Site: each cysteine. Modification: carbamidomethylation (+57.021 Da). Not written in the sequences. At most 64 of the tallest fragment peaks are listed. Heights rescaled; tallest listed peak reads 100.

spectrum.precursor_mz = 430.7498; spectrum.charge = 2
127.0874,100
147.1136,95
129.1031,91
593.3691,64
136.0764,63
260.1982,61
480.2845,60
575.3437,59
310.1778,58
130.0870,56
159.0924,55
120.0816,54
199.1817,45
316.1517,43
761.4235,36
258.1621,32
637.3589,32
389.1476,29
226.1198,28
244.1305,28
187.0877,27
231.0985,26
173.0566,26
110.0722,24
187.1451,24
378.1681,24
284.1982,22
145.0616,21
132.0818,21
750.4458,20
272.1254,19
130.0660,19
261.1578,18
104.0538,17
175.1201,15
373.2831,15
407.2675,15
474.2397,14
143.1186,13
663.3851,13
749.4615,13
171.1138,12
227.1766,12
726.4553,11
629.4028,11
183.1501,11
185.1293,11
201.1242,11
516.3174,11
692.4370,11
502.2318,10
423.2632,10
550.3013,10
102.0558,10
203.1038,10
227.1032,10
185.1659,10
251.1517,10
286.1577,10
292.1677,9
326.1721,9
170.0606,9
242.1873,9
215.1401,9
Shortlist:
- VWSDILK [very high]
Chemical formula: C41H65N9O11; Calculated monoisotopic mass: 859.4804 Da; Share of listed intensity explained: 35%; Bond coverage: 5 of 6; From protein: Adenylate kinase (ADK1, Q5A4Q1); Organism: Candida albicans; Neutral mass: 859.485 Da
Peaks accounted for:
mz,ion
147.1136,y(1)
129.1031,y(1)-H2O
260.1982,y(2)
575.3437,y(5)
130.0870,y(1)-NH3
159.0924,Imm-W
316.1517,int(SDI)
761.4235,y(6)
258.1621,a(2)
389.1476,int(WSD)
373.2831,y(3)
502.2318,int(WSDI)
286.1577,b(2)
242.1873,y(2)-H2O

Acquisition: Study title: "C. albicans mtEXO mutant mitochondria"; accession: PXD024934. The sample analysed here came from Candida albicans. Conditions of this sample: material: isolated mitochondria; extract: FASP trypsin digest. The proteins had been digested by trypsin. Mass spectrometer: LTQ Orbitrap Elite. Fragmentation method: HCD.